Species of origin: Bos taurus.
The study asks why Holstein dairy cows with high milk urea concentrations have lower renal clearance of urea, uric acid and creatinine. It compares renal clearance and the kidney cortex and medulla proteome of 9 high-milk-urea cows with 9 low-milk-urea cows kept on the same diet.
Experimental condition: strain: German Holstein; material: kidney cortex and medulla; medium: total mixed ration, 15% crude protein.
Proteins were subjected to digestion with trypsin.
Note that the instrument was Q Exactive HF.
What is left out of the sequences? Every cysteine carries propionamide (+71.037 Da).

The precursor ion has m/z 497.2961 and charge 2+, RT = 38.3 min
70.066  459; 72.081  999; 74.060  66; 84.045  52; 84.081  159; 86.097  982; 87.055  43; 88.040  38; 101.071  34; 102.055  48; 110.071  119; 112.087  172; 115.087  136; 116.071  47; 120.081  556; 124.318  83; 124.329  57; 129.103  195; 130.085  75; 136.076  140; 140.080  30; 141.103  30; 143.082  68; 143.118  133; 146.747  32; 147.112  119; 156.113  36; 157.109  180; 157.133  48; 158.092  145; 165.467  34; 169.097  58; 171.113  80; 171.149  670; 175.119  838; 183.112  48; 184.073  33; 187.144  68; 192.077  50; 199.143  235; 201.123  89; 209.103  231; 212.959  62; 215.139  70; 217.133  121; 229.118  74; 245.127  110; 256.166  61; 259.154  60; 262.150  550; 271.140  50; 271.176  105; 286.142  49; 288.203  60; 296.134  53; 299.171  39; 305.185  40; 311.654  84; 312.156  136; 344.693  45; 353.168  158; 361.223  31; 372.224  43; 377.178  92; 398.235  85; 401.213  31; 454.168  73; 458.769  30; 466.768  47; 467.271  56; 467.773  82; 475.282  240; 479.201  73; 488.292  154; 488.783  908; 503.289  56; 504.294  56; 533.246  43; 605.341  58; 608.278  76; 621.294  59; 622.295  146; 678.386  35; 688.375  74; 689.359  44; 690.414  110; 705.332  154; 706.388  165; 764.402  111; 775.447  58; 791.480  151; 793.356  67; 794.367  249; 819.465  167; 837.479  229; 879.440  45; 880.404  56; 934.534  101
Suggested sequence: RFSLTTLR (fairly high); alternatively RFSITTLR (very low)
Theoretical neutral mass: 992.5767 Da
Share of listed intensity explained: 38%
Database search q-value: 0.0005
Neutral mass: 992.578 Da
Residues whose order the peaks leave open: S3-L4
Annotated peaks for the leading candidate:
imm(L/I): 86.10
prec-NH3++: 488.78
y1+: 175.12
imm(F): 120.08
y7+: 837.48
y1-H2O+: 157.11
imm(R-NH3): 112.09
b7+: 819.47
b6+: 706.39
prec-H2O++: 488.29
a7+: 791.48
y1-NH3+: 158.09
y6+: 690.41
y2-NH3+: 271.18
b6-H2O+: 688.38
imm(T): 74.06
y2+: 288.20
b5+: 605.34
b4+: 504.29
b6-H2O++: 344.69
b6-NH3+: 689.36
y3-NH3+: 372.22